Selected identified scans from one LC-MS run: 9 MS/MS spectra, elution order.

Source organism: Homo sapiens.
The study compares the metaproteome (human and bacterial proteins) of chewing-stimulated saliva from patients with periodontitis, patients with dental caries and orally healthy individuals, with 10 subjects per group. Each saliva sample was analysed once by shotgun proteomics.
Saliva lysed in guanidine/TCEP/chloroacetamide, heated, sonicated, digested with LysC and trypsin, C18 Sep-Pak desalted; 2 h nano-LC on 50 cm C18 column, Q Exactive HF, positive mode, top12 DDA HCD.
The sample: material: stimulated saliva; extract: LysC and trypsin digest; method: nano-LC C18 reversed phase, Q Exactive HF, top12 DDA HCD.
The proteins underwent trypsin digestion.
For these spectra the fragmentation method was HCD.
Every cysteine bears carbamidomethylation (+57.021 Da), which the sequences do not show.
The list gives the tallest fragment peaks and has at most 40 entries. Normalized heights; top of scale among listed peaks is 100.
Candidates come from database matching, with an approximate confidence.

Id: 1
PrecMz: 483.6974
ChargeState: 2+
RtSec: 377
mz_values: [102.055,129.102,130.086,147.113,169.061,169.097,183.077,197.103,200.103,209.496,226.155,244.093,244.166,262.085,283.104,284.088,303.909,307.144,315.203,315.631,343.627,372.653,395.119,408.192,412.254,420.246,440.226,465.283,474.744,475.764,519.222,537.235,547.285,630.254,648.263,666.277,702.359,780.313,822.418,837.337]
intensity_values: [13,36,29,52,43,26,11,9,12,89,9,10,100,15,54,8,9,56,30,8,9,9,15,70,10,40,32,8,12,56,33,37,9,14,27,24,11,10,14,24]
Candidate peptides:
* EGNEETCK 99%
Modified residues: only the fixed ones | Mass error: +4.4 ppm | Organism: Homo sapiens | Measured neutral mass: 965.380 Da
Identified fragments:
a1	102.055
y1-H2O	129.102
y1-NH3	130.086
y1	147.113
b2-H2O	169.061
int. NE	244.093
int. TC	262.085
b3-H2O	283.104
b3-NH3	284.088
y2	307.144
y3	408.192
y4-H2O	519.222
y4	537.235
y5-H2O	648.263
y5	666.277
y6	780.313
y7	837.337

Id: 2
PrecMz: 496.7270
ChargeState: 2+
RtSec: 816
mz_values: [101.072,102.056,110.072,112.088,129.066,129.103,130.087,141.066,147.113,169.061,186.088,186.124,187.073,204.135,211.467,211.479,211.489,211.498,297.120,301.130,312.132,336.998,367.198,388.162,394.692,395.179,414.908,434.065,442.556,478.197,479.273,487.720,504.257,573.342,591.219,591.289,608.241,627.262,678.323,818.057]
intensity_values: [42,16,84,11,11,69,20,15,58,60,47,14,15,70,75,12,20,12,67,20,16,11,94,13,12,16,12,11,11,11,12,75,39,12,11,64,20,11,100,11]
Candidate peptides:
* Q(+0.98)GQSSHYGK 95%
Modified residues: deamidation on Q1 | Mass error: +3.5 ppm | Organism: Homo sapiens | Measured neutral mass: 991.439 Da
Identified fragments:
Q immonium	101.072
a1	102.056
H immonium	110.072
y1-H2O	129.103
y1-NH3	130.087
y1	147.113
b2-H2O	169.061
int. GQ	186.088
y2-H2O	186.124
b2	187.073
y2	204.135
b3-H2O	297.120
int. HY	301.130
int. SSH	312.132
y3	367.198
int. SHY	388.162
y7-H2O^2+	394.692
y7-NH3^2+	395.179
precursor-H2O^2+	487.720
y4	504.257
y5	591.289
b6-H2O	608.241
y6	678.323

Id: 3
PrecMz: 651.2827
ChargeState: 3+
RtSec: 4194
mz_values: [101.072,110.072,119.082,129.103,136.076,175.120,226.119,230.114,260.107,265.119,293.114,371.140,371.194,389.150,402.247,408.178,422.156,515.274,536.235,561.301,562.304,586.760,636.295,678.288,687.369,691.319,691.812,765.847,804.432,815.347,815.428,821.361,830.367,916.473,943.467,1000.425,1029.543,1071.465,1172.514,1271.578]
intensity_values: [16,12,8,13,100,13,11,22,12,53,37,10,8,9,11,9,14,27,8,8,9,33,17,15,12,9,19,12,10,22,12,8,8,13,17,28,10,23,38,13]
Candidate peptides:
* YEEMQVTAGQHCDN(+0.98)LR 99%
Modified residues: deamidation on N14 | Mass error: +3.2 ppm | Organism: Homo sapiens | Measured neutral mass: 1950.826 Da
Identified fragments:
Q immonium	101.072
H immonium	110.072
Y immonium	136.076
y1	175.120
int. TAG	230.114
int. MQ	260.107
a2	265.119
b2	293.114
int. EMQ-H2O	371.140
int. EMQ	389.150
y6^2+	408.178
b3	422.156
y9^2+	536.235
y10^2+	586.760
y11^2+	636.295
y5	678.288
y12-H2O^2+	691.319
y12-NH3^2+	691.812
y13^2+	765.847
y6	815.347
y14-H2O^2+	821.361
y14^2+	830.367
y8	1000.425
y9	1071.465
y10	1172.514
y11	1271.578

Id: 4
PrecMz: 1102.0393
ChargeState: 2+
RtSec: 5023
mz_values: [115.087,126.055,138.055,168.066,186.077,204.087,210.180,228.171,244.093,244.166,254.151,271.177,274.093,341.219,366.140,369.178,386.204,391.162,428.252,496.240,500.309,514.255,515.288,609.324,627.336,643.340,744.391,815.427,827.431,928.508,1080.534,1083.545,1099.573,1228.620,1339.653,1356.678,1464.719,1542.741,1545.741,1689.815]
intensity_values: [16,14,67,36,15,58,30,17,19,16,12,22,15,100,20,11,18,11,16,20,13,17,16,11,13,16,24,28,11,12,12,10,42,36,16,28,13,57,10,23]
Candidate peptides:
* IR(+0.98)DQFGEQEGNLATQSSPPK 99%
Modified residues: citrullination on R2 | Mass error: +4.0 ppm | Organism: Homo sapiens | Measured neutral mass: 2202.064 Da
Identified fragments:
int. DQ	244.093
y2	244.166
b2-NH3	254.151
b2	271.177
y3	341.219
b3-NH3	369.178
b3	386.204
int. DQF	391.162
y4	428.252
y5	515.288
y6	643.340
y7	744.391
y8	815.427
y9	928.508
y11	1099.573
y12	1228.620
y13-NH3	1339.653
y13	1356.678
y15	1542.741
y16	1689.815

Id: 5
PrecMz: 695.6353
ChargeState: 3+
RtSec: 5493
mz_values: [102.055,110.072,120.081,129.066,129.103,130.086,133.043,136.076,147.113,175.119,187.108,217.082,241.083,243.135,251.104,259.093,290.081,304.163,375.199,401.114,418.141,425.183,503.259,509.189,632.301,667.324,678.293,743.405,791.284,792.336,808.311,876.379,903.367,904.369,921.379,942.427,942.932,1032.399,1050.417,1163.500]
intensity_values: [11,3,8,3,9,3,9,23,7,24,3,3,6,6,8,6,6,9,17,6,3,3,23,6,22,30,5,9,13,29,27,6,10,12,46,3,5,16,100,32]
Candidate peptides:
* YSEEANNLIEECEQAER via the M+1 peak 90%
Modified residues: only the fixed ones | Organism: Homo sapiens | Measured neutral mass: 2083.884 Da (M+1 peak)
Identified fragments:
E immonium	102.055
C(cam) immonium	133.043
Y immonium	136.076
y1	175.119
int. SE	217.082
int. EE-H2O	241.083
int. IE	243.135
b2	251.104
int. EE	259.093
int. EC	290.081
y2	304.163
y3	375.199
int. CEQ	418.141
y4	503.259
b4	509.189
y5	632.301
b7-NH3	791.284
y6	792.336
b7	808.311
b8-NH3	904.369
y8-H2O	1032.399
y8	1050.417

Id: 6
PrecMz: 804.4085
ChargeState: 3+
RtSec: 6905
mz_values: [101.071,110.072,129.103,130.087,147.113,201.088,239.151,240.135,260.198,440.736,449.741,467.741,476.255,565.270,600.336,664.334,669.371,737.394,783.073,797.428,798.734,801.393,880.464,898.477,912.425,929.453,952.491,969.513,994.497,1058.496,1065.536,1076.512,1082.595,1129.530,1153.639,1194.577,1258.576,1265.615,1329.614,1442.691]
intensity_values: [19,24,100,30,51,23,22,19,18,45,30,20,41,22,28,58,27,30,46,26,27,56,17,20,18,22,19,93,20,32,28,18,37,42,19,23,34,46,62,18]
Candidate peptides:
* KQNANLQTAIAEAEQHGEM(+15.99)ALK 99%
Modified residues: oxidation on M19 | Mass error: +5.2 ppm | Organism: Homo sapiens | Measured neutral mass: 2410.204 Da
Identified fragments:
Q immonium	101.071
H immonium	110.072
y1-H2O	129.103
y1-NH3	130.087
y1	147.113
int. AE	201.088
b2-H2O	239.151
b2-NH3	240.135
y2	260.198
b8-H2O^2+	440.736
b8^2+	449.741
b9-H2O^2+	476.255
y10^2+	565.270
y6-CH4SO	600.336
y6	664.334
b6	669.371
y7-CH4SO	737.394
precursor-CH4SO^3+	783.073
b7	797.428
precursor-NH3^3+	798.734
y7	801.393
b8-H2O	880.464
b8	898.477
y8-NH3	912.425
y8	929.453
b9-NH3	952.491
b9	969.513
y9-CH4SO	994.497
y9	1058.496
y10-CH4SO	1065.536
b20^2+	1076.512
b10	1082.595
y10	1129.530
b11	1153.639
y11-CH4SO	1194.577
y11	1258.576
y12-CH4SO	1265.615
y12	1329.614
y13	1442.691

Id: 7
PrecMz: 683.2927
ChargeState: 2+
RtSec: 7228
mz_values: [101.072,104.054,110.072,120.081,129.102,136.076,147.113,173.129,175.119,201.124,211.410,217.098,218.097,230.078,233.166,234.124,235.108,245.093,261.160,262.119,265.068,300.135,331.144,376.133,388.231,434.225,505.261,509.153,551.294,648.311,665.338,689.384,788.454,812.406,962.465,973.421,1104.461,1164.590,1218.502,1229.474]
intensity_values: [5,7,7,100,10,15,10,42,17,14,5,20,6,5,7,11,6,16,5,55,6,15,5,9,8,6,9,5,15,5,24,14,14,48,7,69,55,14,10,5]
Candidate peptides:
* FNMCFN(+0.98)YNVR 99%
Modified residues: deamidation on N6 | Mass error: +4.9 ppm | Organism: Homo sapiens | Measured neutral mass: 1364.571 Da
Identified fragments:
M immonium	104.054
F immonium	120.081
Y immonium	136.076
y1	175.119
a2	234.124
b2-NH3	245.093
b2	262.119
b3-NH3	376.133
y3	388.231
y4	551.294
y7	973.421
y8	1104.461
y9	1218.502

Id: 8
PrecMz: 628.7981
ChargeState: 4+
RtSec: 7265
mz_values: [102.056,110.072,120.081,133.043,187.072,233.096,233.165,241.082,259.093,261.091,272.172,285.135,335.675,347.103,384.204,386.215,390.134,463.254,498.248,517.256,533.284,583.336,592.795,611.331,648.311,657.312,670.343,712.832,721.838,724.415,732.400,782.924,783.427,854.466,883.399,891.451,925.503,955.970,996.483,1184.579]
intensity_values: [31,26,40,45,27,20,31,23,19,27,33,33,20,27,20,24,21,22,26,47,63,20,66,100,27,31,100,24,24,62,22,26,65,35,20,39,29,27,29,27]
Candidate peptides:
* FHVNLLCGEEQ(+0.98)GSDAALHFNPR 99%
Modified residues: deamidation on Q11 | Mass error: +1.3 ppm | Organism: Homo sapiens | Measured neutral mass: 2511.163 Da
Identified fragments:
E immonium	102.056
H immonium	110.072
F immonium	120.081
C(cam) immonium	133.043
int. GE	187.072
int. EE-H2O	241.082
int. EE	259.093
y2	272.172
b2	285.135
y5^2+	335.675
int. CGE	347.103
b3	384.204
y3	386.215
y8^2+	463.254
b4	498.248
y4	533.284
a5	583.336
y11^2+	592.795
b5	611.331
y12-H2O^2+	648.311
y12^2+	657.312
y5	670.343
y13-H2O^2+	712.832
y13^2+	721.838
b6	724.415
y6	783.427
y7	854.466
y8	925.503
y11	1184.579

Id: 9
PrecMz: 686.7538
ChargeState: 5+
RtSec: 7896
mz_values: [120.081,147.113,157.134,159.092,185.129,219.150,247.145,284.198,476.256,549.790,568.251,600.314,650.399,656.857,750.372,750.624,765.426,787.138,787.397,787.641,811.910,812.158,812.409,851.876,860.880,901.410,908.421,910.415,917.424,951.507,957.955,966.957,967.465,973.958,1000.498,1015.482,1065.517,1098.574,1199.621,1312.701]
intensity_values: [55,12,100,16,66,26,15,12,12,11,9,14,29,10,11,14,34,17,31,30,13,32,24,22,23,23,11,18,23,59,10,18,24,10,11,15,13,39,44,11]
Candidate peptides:
* ALVFVDNHDNQRGHGAGGASILTFWDARLYK via the M+1 peak 90%
Modified residues: none | Measured neutral mass: 3428.733 Da (M+1 peak)
Identified fragments:
F immonium	120.081
y1	147.113
a2	157.134
W immonium	159.092
b2	185.129
int. VF-CO	219.150
int. VF	247.145
b3	284.198
y7^2+	476.256
y8^2+	549.790
y9^2+	600.314
y5	650.399
y10^2+	656.857
y6	765.426
y7	951.507
y8	1098.574
y9	1199.621
y10	1312.701